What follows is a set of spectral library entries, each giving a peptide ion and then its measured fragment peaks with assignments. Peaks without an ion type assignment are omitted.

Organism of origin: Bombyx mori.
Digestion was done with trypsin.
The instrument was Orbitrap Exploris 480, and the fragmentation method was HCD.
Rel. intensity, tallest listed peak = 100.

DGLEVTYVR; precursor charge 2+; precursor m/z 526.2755
136.076 47 Y immonium
143.118 10 internal GL-CO
145.061 8 a_2+
158.093 6 y_1-NH3+
171.113 7 internal GL
173.056 18 b_2+
175.119 41 y_1+
183.113 7 internal VT-H2O
201.124 9 internal VT
215.140 11 internal LE-CO
229.117 4 internal EV
237.122 4 internal TY-CO
243.134 14 internal LE
257.161 9 y_2-NH3+
258.145 12 a_3+
265.117 6 internal TY
268.131 5 b_3-H2O+
274.187 9 y_2+
286.140 23 b_3+
415.182 8 b_4+
420.225 6 y_3-NH3+
437.252 16 y_3+
538.299 63 y_4+
637.368 81 y_5+
748.400 15 y_6-H2O+
766.411 100 y_6+
879.495 6 y_7+
ID confidence: 99%

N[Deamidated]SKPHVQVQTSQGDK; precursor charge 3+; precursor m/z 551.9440
175.072 13 a_2+
200.139 11 internal VQ-CO
203.066 8 b_2+
207.124 11 internal PH-CO
216.098 9 internal SQ
216.135 14 internal SK
228.134 31 internal VQ
230.113 10 internal QT
235.119 65 internal PH
262.140 14 y_2+
283.140 18 b_5++
313.151 8 b_3-H2O+
319.160 31 y_3+
332.674 12 b_6++
334.189 13 internal PHV
396.705 46 b_7++
430.195 15 y_4-NH3+
446.237 19 b_8++
447.223 14 y_4+
450.245 9 internal SKPH
462.244 11 internal PHVQ
486.743 12 y_9-H2O++
534.255 100 y_5+
547.270 11 b_5-H2O+
565.275 55 b_5+
613.808 11 y_11++
614.309 11 y_11++ M+1
635.301 87 y_6+
653.824 15 y_12-NH3++
662.332 31 y_12++
664.341 25 b_6+
745.356 9 y_7-H2O+
746.330 44 y_7-NH3+
763.361 42 y_7+
792.400 16 b_7+
862.427 43 y_8+
891.479 10 b_8+
973.464 25 y_9-NH3+
990.489 22 y_9+
1089.546 17 y_10+
ID confidence: 95%

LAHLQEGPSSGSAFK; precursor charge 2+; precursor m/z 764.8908
157.133 2 a_2+
209.104 12 internal AH
223.156 17 internal HL-CO
242.150 3 internal LQ
251.150 25 internal HL
276.171 4 y_2-H2O+
294.182 21 y_2+
304.177 10 b_3-H2O+
322.188 100 b_3+
365.219 7 y_3+
379.209 6 internal HLQ
407.276 10 a_4+
435.272 19 b_4+
452.251 3 y_4+
508.255 4 internal HLQE
509.272 9 y_5+
535.334 2 a_5+
563.332 12 b_5+
573.780 3 b_12-H2O++
596.306 8 y_6+
663.824 3 y_13-H2O++
672.832 25 y_13++
683.342 2 y_7+
692.374 12 b_6+
708.353 4 y_14++
708.853 4 y_14++ M+1
749.396 7 b_7+
755.892 2 parent-H2O++
756.384 4 parent-NH3++
780.390 13 y_8+
819.402 3 y_9-H2O+
837.411 35 y_9+
948.438 6 y_10-H2O+
966.454 25 y_10+
1076.504 7 y_11-H2O+
1077.493 29 y_11-NH3+
1094.512 27 y_11+
1146.549 3 b_12-H2O+
1164.559 3 b_12+
1189.584 3 y_12-H2O+
1207.599 32 y_12+
1217.589 5 b_13-H2O+
1235.604 6 b_13+
1382.685 2 b_14+
ID confidence: 99%

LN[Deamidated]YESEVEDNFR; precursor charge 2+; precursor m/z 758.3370
158.093 3 y_1-NH3+
175.119 16 y_1+
199.072 4 internal ES-H2O
201.124 8 a_2+
211.108 4 b_2-H2O+
217.082 4 internal ES
229.119 36 b_2+
251.103 59 internal N[Deamidated]Y-CO
265.119 7 internal YE-CO
279.098 21 internal N[Deamidated]Y
293.113 8 internal YE
305.161 2 y_2-NH3+
316.151 3 internal SEV
322.189 6 y_2+
328.113 4 internal ESE-H2O
346.126 3 internal ESE
362.136 2 internal YES-H2O
364.187 24 a_3+
380.146 4 internal YES
392.183 6 b_3+
408.141 16 internal N[Deamidated]YE
419.204 3 y_3-NH3+
436.231 33 y_3+
493.228 3 a_4+
495.172 3 internal N[Deamidated]YES
521.226 3 b_4+
551.258 20 y_4+
590.248 2 b_5-H2O+
662.292 3 y_5-H2O+
663.280 3 y_5-NH3+
680.302 38 y_5+
779.370 47 y_6+
890.408 6 y_7-H2O+
908.416 32 y_7+
977.437 6 y_8-H2O+
978.427 4 y_8-NH3+
995.445 100 y_8+
1106.475 18 y_9-H2O+
1124.488 75 y_9+
1287.551 20 y_10+
1384.566 3 y_11-H2O+
1402.580 26 y_11+
ID confidence: 99%

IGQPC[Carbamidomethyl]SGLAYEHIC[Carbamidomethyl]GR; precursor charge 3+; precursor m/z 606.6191
171.113 43 b_2+
175.120 34 y_1+
299.172 35 b_3+
392.172 55 y_3+
505.257 46 y_4+
507.233 24 y_13+++
579.279 33 y_10-H2O++
631.804 39 y_11++
642.316 71 y_5+
711.818 34 y_12++
760.347 77 y_13++
771.357 59 y_6+
867.411 28 b_9-NH3+
934.423 81 y_7+
1005.460 100 y_8+
1175.570 33 y_10+
1262.598 83 y_11+
ID confidence: 99%

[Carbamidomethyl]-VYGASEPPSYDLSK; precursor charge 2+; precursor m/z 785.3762
199.072 1 internal SE-H2O
216.097 1 internal GAS
217.082 2 internal SE
221.092 4 internal YG
234.145 5 y_2+
282.145 3 internal PPS
292.132 3 internal YGA
292.166 72 a_2+
314.135 2 internal SEP
320.161 20 b_2+
345.141 1 internal GASE
347.228 3 y_3+
377.183 38 b_3+
420.225 1 a_4+
445.217 2 y_8-NH3++
448.220 12 b_4+
453.734 2 y_8++
462.257 6 y_4+
463.182 3 internal PSYD
517.241 5 b_5-H2O+
535.253 3 b_5+
560.236 17 internal PPSYD
625.324 4 y_5+
646.291 2 b_6-H2O+
673.322 6 internal PPSYDL
712.353 3 y_6+
791.396 1 y_7-H2O+
809.407 11 y_7+
888.450 6 y_8-H2O+
889.437 4 y_8-NH3+
906.458 100 y_8+
1035.501 4 y_9+
1122.534 12 y_10+
1193.574 5 y_11+
1232.580 3 y_12-H2O+
1250.592 25 y_12+
1413.656 8 y_13+
ID confidence: 90%